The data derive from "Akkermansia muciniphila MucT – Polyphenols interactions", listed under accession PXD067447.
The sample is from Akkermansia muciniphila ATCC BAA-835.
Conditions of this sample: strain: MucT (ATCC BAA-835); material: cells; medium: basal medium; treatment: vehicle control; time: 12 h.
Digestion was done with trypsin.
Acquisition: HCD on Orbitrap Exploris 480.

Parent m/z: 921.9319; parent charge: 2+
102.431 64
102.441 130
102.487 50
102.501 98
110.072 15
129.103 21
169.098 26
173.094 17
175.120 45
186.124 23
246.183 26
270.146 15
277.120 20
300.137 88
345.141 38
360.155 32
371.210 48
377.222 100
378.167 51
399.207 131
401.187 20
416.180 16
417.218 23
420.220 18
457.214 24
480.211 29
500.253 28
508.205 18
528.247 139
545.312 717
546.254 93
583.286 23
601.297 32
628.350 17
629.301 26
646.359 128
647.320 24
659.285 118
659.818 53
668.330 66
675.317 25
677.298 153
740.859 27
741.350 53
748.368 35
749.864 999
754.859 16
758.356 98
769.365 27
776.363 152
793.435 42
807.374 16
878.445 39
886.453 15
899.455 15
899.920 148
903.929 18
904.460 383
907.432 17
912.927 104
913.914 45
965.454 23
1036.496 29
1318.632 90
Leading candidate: TAGDYPGQAGRWYGSTR
ID confidence: very high
Elemental formula: C80H115N25O26
Calculated monoisotopic mass: 1841.8445 Da
Precursor mass error: +2.6 ppm
Intensity explained: 32%
Cleavages seen: 8 of 16
Order taken from the database: T1-A2, P6-R11, G14-T16
Peak identities:
y1+	175.120
y4+	420.220
y5+	583.286
y6+	769.365
y12++	668.330
y13++	749.864
y14++	807.374
b2+	173.094
b4+	345.141
b5+	508.205
y8-NH3+	965.454
y9-NH3+	1036.496
y12-NH3+	1318.632
y12-NH3++	659.818
y13-H2O++	740.859
y13-NH3++	741.350
a5+	480.211
precursor-H2O++	912.927